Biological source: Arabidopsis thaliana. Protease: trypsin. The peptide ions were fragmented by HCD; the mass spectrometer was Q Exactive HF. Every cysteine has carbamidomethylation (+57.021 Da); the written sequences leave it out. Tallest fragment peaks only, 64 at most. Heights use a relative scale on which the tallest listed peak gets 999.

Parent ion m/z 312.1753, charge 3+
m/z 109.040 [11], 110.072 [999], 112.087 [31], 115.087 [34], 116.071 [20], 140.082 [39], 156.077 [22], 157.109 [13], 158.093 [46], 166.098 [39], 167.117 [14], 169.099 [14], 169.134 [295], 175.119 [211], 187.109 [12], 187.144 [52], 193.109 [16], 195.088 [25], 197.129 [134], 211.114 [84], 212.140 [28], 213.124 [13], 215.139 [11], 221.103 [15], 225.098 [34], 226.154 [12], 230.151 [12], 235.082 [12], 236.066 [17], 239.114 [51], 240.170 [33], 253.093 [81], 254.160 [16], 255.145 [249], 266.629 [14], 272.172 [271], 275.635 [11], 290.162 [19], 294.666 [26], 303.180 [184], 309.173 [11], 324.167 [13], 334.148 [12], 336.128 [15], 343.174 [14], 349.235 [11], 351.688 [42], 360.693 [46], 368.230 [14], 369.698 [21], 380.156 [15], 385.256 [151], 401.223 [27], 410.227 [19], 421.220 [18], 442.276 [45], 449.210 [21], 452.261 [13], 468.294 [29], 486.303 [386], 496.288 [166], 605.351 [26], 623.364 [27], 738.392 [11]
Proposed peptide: PVDHTLPR
Estimated probability: 99%
Mods: none; Calculated monoisotopic mass: 933.5032 Da; Precursor error: +0.9 ppm; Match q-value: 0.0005; Precursor neutral mass: 933.504 Da; Order not fixed by the main ion series: P1-V2
Explained peaks:
immonium H	110.07
immonium R-NH3	112.09
y(1)-H2O	157.11
y(1)-NH3	158.09
a(2)	169.13
y(1)	175.12
internal-TL-CO	187.14
b(2)	197.13
internal-TL	215.14
internal-HT-H2O	221.10
internal-DH-CO	225.10
internal-HT	239.11
internal-DH	253.09
y(2)-H2O	254.16
y(2)-NH3	255.15
b(5)-H2O^2	266.63
y(2)	272.17
b(5)^2	275.64
y(5)-H2O^2	303.18
y(6)-H2O^2	360.69
y(3)-NH3	368.23
y(6)^2	369.70
y(3)	385.26
y(7)-H2O^2	410.23
a(4)	421.22
b(4)	449.21
y(4)-H2O	468.29
y(4)	486.30
y(5)-H2O	605.35
y(5)	623.36
y(6)	738.39